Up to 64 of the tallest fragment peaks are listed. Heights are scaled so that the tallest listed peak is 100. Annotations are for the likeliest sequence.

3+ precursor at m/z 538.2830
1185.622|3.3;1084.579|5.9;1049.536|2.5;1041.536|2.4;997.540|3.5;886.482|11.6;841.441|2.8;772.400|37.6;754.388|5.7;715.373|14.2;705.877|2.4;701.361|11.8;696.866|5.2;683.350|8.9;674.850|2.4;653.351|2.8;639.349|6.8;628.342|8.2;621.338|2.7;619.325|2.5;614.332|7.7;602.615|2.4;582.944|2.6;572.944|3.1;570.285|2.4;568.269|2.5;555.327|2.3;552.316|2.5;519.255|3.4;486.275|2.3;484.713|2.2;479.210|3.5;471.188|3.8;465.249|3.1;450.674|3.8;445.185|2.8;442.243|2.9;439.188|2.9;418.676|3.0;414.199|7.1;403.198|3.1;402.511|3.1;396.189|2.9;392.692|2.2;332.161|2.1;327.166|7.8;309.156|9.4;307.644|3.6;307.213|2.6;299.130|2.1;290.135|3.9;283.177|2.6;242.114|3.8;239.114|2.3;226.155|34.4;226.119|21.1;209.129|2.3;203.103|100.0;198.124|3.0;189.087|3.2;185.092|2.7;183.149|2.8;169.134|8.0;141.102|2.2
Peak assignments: 203.103 y2, 290.135 y3, 841.441 y8, 242.114 b3, 614.332 b6, 701.361 b7, 772.400 b8, 997.540 b10, 705.877 b14 2+, 185.092 y2-H2O, 683.350 b7-H2O, 653.351 b13-H2O 2+, 696.866 b14-H2O 2+, 189.087 int TS, 198.124 int PQ-CO, 226.119 int PQ, 226.155 int PK, 283.177 int GPK, 309.156 int PQT-H2O, 327.166 int PQT, 332.161 int PFS, 403.198 int PFSA, 414.199 int PQTS, 552.316 int PKPQT, 628.342 int PKPFSA, 639.349 int PKPQTS
Proposed peptide: SGPKPFSAPKPQTSPS
Chance of being right: 0.99
Mods: none | Formula: C72H113N19O23 | Monoisotopic mass: 1611.8257 Da | Matched intensity: 69% | Cleavages seen: 7 of 15

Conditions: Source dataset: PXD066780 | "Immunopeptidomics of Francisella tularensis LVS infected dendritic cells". The spectra come from peptides that were not subjected to protease digestion. What were the spectra measured on? Q Exactive.